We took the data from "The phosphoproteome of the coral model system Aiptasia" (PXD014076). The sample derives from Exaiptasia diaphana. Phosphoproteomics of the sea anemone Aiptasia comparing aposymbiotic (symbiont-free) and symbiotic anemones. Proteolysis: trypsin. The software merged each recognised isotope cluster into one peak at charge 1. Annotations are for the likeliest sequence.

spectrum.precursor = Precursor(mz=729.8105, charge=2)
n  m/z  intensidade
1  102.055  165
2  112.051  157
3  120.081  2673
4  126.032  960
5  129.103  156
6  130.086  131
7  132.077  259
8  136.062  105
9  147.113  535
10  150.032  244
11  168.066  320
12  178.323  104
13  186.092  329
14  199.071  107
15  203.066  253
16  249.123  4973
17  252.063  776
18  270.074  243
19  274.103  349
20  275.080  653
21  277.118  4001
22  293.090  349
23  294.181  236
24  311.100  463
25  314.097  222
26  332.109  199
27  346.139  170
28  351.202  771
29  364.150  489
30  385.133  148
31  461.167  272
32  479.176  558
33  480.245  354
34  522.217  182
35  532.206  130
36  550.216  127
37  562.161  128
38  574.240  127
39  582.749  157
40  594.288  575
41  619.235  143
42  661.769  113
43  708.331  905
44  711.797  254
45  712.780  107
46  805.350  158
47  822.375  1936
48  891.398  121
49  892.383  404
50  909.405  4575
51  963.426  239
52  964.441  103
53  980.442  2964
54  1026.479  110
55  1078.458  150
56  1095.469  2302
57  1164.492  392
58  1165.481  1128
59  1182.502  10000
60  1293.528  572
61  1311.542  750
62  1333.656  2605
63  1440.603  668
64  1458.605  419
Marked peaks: 147.11: y1; 294.18: y2; 351.20: y3; 480.25: y4; 594.29: y5; 708.33: y6; 822.38: y7; 909.41: y8; 980.44: y9; 1095.47: y10; 1182.50: y11; 1311.54: y12; 277.12: b2; 364.15: b3; 479.18: b4; 550.22: b5; 129.10: y1-H2O; 130.09: y1-NH3; 805.35: y7-NH3; 891.40: y8-H2O; 892.38: y8-NH3; 1164.49: y11-H2O; 1165.48: y11-NH3; 582.75: y11-H2O^2; 1293.53: y12-H2O; 346.14: b3-H2O; 461.17: b4-H2O; 532.21: b5-H2O; 619.24: b6-H2O; 249.12: a2; 522.22: a5; 1458.61: parent; 203.07: internal-SD; 274.10: internal-SDA; 314.10: internal-ESD-H2O; 332.11: internal-ESD; 102.06: E immonium; 120.08: F immonium
Peptide: FESDASNNNEGFK
Confidence: very strong
PTMs: none | Formula: C61H87N17O25 | Precursor mass error: +0.4 ppm | Cleavages seen: 12 of 12 | Protein match: CUB and zona pellucida-like domain-containing protein 1 (A0A913YRR3) | Position in protein: 123-135 | Taxon: Exaiptasia diaphana | Measured neutral mass: 1457.606 Da | Residues the ladder does not order: none